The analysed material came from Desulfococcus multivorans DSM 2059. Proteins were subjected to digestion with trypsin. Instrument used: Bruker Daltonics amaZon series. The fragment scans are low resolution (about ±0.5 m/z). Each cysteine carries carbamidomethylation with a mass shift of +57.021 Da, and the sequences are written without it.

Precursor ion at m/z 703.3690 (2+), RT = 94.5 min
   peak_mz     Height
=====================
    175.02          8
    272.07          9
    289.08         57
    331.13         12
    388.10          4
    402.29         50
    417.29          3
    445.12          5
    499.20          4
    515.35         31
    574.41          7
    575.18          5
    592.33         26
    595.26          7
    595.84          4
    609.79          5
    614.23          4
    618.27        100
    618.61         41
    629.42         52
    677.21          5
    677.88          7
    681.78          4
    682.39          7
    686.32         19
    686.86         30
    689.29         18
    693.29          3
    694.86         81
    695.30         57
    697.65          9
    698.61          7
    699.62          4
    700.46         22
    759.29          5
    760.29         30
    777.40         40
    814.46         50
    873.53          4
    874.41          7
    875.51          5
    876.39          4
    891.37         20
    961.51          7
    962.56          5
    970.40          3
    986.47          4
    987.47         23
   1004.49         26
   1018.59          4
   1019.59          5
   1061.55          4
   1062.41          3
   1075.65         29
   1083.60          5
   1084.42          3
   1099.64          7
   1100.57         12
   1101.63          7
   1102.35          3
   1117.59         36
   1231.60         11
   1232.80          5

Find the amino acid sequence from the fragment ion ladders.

The neutral mass is 1404.723 Da for the 2+ precursor at m/z 703.3690.

y series read C-terminus first; origin at water plus a proton (19.018):
y1 175.02: +156.00 = R
y2 289.08: +114.06 = N
y3 402.29: +113.21 = L/I
y4 515.35: +113.06 = L/I
y5 629.42: +114.07 = N
y6 700.46: +71.04 = A
y7 814.46: +114.00 = N
y8 961.51: +147.05 = F
y9 1018.59: +57.08 = G
y10 1075.65: +57.06 = G
From the end of the y ladder to the whole peptide (MH+): 330.08 = an unresolved gap

b ions: N-terminus first, starting mass one proton (1.007):
b 331.13: +330.12 = an unresolved gap
b 388.10: +56.97 = G
b 445.12: +57.02 = G
b 592.33: +147.21 = F
b 777.40: +185.07 = a gap (could be A + N, or G + K/Q, in either order)
b 891.37: +113.97 = N
b 1004.49: +113.12 = L/I
b 1117.59: +113.10 = L/I
b 1231.60: +114.01 = N
MH+ - H2O - last b ion: 156.12 = R

Together the steps give [330.12 Da]GGFNANLLNR, with each open stretch written as its mass. Each L may be isoleucine.

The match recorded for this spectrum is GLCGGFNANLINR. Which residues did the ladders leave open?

330.12 Da is GLC[Carbamidomethyl], whose residues add up to 330.136.
The peptide's calculated mass is 1404.693 Da.

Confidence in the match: 99%
Marked peaks: y11 2+ = 618.27, prec-NH3 2+ = 695.30, y2 = 289.08, y5 = 629.42, y3 = 402.29, y7 = 814.46, b8 = 777.40, b11 = 1117.59, y4 = 515.35, b8-NH3 = 760.29, y10 = 1075.65, b6 = 592.33, b10 = 1004.49, b10-NH3 = 987.47, y6 = 700.46, b9 = 891.37, b7-NH3 = 689.29, b3 = 331.13, b11-NH3 = 1100.57, b12 = 1231.60, y2-NH3 = 272.07, y1 = 175.02, b6-H2O = 574.41, y8 = 961.51, b11-H2O = 1099.64, b11-NH3 13C = 1101.63, b9-NH3 = 874.41, y6-H2O = 682.39, b5 = 445.12, y8 13C = 962.56, b12 13C = 1232.80, b8-H2O = 759.29, b9-NH3 13C = 875.51, b9-H2O = 873.53, y9 = 1018.59, b10-H2O = 986.47, b4 = 388.10, a5 = 417.29